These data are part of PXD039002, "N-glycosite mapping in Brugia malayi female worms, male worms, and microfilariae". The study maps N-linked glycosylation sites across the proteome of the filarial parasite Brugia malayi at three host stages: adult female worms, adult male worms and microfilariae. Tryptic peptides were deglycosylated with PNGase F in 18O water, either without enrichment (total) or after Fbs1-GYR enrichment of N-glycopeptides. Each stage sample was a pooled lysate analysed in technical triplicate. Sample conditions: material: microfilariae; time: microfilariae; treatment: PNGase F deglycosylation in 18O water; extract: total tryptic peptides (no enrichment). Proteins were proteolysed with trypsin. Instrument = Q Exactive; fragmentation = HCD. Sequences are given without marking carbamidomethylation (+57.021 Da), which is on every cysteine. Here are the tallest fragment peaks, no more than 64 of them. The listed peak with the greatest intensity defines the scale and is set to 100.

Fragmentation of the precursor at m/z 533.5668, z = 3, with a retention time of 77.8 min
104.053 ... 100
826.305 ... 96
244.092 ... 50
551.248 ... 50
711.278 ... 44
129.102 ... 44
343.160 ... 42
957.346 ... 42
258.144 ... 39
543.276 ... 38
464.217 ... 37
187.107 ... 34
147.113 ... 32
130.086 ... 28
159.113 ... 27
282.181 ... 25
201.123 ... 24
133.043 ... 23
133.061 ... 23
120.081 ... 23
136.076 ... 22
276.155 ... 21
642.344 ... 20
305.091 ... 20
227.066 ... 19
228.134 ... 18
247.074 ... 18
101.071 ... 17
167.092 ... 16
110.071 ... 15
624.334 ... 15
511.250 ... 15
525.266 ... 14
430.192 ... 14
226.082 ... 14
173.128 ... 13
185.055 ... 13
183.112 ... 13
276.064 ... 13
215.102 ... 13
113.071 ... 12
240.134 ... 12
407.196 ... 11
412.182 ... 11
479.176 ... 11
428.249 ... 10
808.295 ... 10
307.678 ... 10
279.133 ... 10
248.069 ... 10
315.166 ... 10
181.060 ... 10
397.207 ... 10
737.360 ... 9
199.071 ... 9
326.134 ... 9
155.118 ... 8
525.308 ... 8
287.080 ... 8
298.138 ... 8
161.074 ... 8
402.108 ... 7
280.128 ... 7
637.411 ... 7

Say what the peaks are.
| m/z | ion |
|---|---|
| 101.071 | imm. Q |
| 104.053 | imm. M |
| 129.102 | y_1-18 |
| 130.086 | y_1-17 |
| 133.043 | imm. C(cam) |
| 147.113 | y_1 |
| 159.113 | internal-SV-28 |
| 173.128 | a_2 |
| 183.112 | b_2-18 |
| 187.107 | internal-SV |
| 201.123 | b_2 |
| 215.102 | internal-DV |
| 228.134 | internal-VQ |
| 244.092 | internal-QD |
| 247.074 | internal-MD |
| 248.069 | internal-CS |
| 258.144 | y_2-18 |
| 276.064 | internal-DC |
| 276.155 | y_2 |
| 282.181 | b_3-18 |
| 287.080 | internal-CSG-18 |
| 305.091 | internal-CSG |
| 315.166 | internal-SVQ |
| 343.160 | internal-VQD |
| 407.196 | y_3 |
| 428.249 | b_4 |
| 430.192 | internal-SVQD |
| 464.217 | y_4 |
| 479.176 | y_8^2+ |
| 525.266 | b_5-18 |
| 543.276 | b_5 |
| 551.248 | y_5 |
| 624.334 | b_6-18 |
| 642.344 | b_6 |
| 711.278 | y_6 |
| 808.295 | y_7-18 |
| 826.305 | y_7 |
| 957.346 | y_8 |

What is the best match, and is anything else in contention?
LSVQDVMDCSGMEK
Match confidence: secure

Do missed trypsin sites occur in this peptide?
No missed sites.

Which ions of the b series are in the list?
b2, b4, b5 and b6.

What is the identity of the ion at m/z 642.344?
The peak at m/z 642.344 is assigned to b_6, which represents the first 6 residues (LSVQDV), charge 1+.

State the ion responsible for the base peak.
The peak at m/z 104.053 is imm. M: the immonium ion of methionine.